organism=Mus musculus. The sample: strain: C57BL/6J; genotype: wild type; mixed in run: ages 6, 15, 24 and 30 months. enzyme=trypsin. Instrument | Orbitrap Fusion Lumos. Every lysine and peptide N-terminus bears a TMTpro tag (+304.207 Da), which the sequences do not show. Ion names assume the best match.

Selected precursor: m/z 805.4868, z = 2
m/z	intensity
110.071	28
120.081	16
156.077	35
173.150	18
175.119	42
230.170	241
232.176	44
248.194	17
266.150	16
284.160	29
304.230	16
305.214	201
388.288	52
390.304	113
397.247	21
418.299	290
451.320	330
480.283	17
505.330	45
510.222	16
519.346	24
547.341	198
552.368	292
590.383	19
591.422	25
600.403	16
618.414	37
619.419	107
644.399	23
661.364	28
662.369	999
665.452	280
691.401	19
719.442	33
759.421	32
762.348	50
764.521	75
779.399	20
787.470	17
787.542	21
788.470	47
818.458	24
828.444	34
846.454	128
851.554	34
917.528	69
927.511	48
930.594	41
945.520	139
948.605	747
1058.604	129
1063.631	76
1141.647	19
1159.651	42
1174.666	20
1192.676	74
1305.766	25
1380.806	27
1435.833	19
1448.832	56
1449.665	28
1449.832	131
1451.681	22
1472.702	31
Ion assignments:
y1 +K	451.320
y2 +T	552.368
y3 +L	665.452
y4 +V	764.521
y5 +S	851.554
y6 +P	948.605
y7 +D	1063.631
y8 +E	1192.676
b1 +L	418.299
b2 +E	547.341
b3 +D	662.369
b4 +P	759.421
b5 +S	846.454
b6 +V	945.520
b7 +L	1058.604
b8 +T	1159.651
y6-H2O	930.594
y8-H2O	1174.666
b5-H2O	828.444
b6-H2O	927.511
b8-H2O	1141.647
a1	390.304
a2	519.346
a5	818.458
a6	917.528
internal PSV-H2O	266.150
internal PSV	284.160
internal PSVL	397.247
cleaved tag	305.214
Match: LEDPSVLTK [99%]
Mods: only the fixed ones; Molecular formula: C60[13C]14H126N12[15N]4O22; Theoretical neutral mass: 1608.9584 Da; Matched intensity: 77%; Bonds covered: 8 of 8; Protein match: Lamina-associated polypeptide 2, isoforms alpha/zeta (Tmpo, Q61033); Location: 5-13; Measured neutral mass: 1608.959 Da; Peptide ends: one end was not made by the enzyme